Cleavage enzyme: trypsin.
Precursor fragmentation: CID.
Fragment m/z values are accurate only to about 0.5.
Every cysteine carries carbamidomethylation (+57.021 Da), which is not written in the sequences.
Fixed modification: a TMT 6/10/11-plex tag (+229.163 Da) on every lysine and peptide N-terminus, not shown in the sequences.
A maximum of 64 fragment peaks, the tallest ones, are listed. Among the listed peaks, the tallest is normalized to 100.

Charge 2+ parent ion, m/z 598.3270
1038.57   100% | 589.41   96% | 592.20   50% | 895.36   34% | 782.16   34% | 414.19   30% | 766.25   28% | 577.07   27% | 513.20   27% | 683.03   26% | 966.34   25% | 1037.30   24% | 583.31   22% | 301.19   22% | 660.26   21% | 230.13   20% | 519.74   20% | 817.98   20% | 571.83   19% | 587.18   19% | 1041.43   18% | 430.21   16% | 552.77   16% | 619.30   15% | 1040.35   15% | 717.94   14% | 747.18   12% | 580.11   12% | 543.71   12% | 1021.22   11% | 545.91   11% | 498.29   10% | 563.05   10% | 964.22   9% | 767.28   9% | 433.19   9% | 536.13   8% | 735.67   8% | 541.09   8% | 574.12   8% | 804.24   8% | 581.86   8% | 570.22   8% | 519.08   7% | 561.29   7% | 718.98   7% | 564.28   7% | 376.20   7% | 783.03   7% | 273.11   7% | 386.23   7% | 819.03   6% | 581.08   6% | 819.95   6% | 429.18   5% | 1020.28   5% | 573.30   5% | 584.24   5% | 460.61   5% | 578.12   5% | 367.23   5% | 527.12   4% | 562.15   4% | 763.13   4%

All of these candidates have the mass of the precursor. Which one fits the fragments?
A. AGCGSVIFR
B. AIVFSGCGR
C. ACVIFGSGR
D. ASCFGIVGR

Option B, AIVFSGCGR. The number of matched b and y ions is 3 for A, 12 for B, 6 for C and 4 for D.

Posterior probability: 99%
Explained peaks:
  273.11 a1
  301.19 b1
  386.23 a2
  414.19 b2
  513.20 b3
  519.08 y5-NH3
  536.13 y5
  589.41 parent-H2O 2+
  660.26 b4
  683.03 y6
  747.18 b5
  782.16 y7
  783.03 y7 isotope
  804.24 b6
  895.36 y8
  964.22 b7
  1021.22 b8